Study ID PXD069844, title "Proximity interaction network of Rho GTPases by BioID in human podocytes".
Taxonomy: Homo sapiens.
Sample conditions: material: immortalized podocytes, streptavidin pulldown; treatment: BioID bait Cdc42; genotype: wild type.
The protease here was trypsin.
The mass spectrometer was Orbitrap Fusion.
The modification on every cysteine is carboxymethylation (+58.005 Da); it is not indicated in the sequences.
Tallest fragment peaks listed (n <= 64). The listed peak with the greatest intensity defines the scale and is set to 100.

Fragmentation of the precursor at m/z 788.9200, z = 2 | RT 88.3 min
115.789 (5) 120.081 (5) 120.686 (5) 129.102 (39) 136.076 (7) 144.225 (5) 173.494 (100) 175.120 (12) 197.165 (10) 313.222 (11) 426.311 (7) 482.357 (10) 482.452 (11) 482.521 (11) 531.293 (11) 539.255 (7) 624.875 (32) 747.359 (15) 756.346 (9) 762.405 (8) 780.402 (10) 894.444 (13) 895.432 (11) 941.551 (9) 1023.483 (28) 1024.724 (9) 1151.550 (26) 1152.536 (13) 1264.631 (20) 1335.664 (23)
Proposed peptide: KLALQEFSELNER
Estimated confidence: 0.99
Also possible: n/a
Molecular formula: C69H113N19O23; Monoisotopic mass: 1575.8257 Da; Source protein: Serine/threonine-protein kinase MRCK beta (CDC42BPB, Q9Y5S2); Order taken from the database: K1-L2, S8-E9, L10-E12
Ions assigned:
115.789 (5)[n/a] 120.081 (5)[immonium F] 120.686 (5)[n/a] 129.102 (39)[n/a] 136.076 (7)[n/a] 144.225 (5)[n/a] 173.494 (100)[n/a] 175.120 (12)[y1] 197.165 (10)[n/a] 313.222 (11)[b3] 426.311 (7)[b4] 482.357 (10)[n/a] 482.452 (11)[n/a] 482.521 (11)[n/a] 531.293 (11)[y4] 539.255 (7)[n/a] 624.875 (32)[n/a] 747.359 (15)[y6] 756.346 (9)[n/a] 762.405 (8)[n/a] 780.402 (10)[parent-17^2+] 894.444 (13)[y7] 895.432 (11)[n/a] 941.551 (9)[n/a] 1023.483 (28)[y8] 1024.724 (9)[n/a] 1151.550 (26)[y9] 1152.536 (13)[n/a] 1264.631 (20)[y10] 1335.664 (23)[y11]